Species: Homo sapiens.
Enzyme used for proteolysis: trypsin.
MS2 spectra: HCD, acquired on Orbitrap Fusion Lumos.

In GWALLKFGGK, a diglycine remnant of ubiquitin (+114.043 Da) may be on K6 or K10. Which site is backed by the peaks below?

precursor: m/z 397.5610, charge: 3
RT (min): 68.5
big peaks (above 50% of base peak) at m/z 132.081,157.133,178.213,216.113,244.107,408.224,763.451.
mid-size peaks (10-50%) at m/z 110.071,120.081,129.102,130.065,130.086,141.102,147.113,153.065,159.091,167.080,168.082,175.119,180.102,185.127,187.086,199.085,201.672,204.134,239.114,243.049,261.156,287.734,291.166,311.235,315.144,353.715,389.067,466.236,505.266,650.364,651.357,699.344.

K6, not K10, is consistent with y(1) at 147.113, y(2) at 204.134 and y(4) at 408.224. GWALLK[GG]FGGK, with K6 as the site.

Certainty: firm
Matched peaks:
F immonium	120.081
y(1)-H2O	129.102
y(1)-NH3	130.086
y(1)	147.113
internal AL-CO	157.133
W immonium	159.091
internal AL	185.127
y(2)	204.134
a(2)	216.113
b(2)	244.107
y(3)	261.156
b(3)	315.144
y(4)	408.224
y(5)	650.364
y(6)	763.451